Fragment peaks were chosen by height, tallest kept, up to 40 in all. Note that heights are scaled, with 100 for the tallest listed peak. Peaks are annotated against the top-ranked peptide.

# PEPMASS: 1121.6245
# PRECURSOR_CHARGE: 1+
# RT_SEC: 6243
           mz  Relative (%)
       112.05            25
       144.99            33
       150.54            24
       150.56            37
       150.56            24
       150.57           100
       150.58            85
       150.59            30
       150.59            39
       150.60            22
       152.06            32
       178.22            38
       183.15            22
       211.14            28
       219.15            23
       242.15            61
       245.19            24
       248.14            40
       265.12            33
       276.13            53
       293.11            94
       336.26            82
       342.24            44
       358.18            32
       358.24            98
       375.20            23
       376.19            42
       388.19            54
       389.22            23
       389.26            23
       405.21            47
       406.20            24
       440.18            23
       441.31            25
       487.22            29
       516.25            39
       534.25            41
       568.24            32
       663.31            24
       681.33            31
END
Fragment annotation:
245.19 y2
265.12 a2
293.11 b2
342.24 y3
375.20 internal QFV
389.22 internal IQF
405.21 internal YIQ
406.20 b3
441.31 y4
516.25 b4-H2O
534.25 b4
663.31 b5-H2O
681.33 b5
ID: EYIQFVPLL (prob. 99%)
Mods: none | Calculated monoisotopic mass: 1120.6168 Da | Matched intensity: 29% | Backbone bonds with an ion: 6 of 8 | Protein: Gem-associated protein 4 (GEMIN4, P57678) | Protein positions: 892-900 | Neutral mass: 1120.617 Da | Order not fixed by the main ion series: E1-Y2

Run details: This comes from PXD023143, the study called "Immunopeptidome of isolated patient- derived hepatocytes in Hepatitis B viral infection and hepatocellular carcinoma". This one is from Homo sapiens. Conditions of this sample: extract: HLA-I bound peptides (immunoprecipitation). The peptides were not produced by a protease digestion step. MS/MS on Orbitrap Fusion Lumos, fragmentation by HCD.